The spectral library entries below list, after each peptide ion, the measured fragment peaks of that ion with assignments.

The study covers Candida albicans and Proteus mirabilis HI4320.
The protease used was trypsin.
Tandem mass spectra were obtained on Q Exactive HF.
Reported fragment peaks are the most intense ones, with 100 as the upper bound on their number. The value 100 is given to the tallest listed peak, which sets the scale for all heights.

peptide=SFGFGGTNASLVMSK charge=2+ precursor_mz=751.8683
m/z 120.08, height 99, label Imm-F
m/z 129.10, height 33, label y1-H2O
m/z 130.09, height 24, label y1-NH3
m/z 132.08, height 8
m/z 136.08, height 80
m/z 143.12, height 22
m/z 144.08, height 9
m/z 147.11, height 41, label y1
m/z 159.09, height 19
m/z 169.13, height 11
m/z 171.11, height 10
m/z 175.12, height 22
m/z 177.10, height 24, label int(FG-CO)
m/z 185.16, height 8
m/z 193.10, height 11
m/z 197.13, height 10
m/z 204.08, height 12
m/z 205.10, height 11, label int(FG)
m/z 207.11, height 100, label a2
m/z 221.10, height 22
m/z 234.15, height 26, label y2
m/z 235.11, height 39, label b2
m/z 253.09, height 17
m/z 260.20, height 12
m/z 268.13, height 12
m/z 291.83, height 8
m/z 292.13, height 30, label b3
m/z 365.19, height 27, label y3
m/z 401.18, height 9
m/z 464.25, height 26, label y4
m/z 500.25, height 12
m/z 501.25, height 8
m/z 583.28, height 9
m/z 664.37, height 17, label y6
m/z 677.36, height 18
m/z 722.54, height 8
m/z 726.49, height 8
m/z 748.40, height 46
m/z 885.45, height 45
m/z 940.44, height 10
m/z 1016.40, height 14
m/z 1064.54, height 15, label y11
m/z 1065.53, height 11
Est. probability: 99%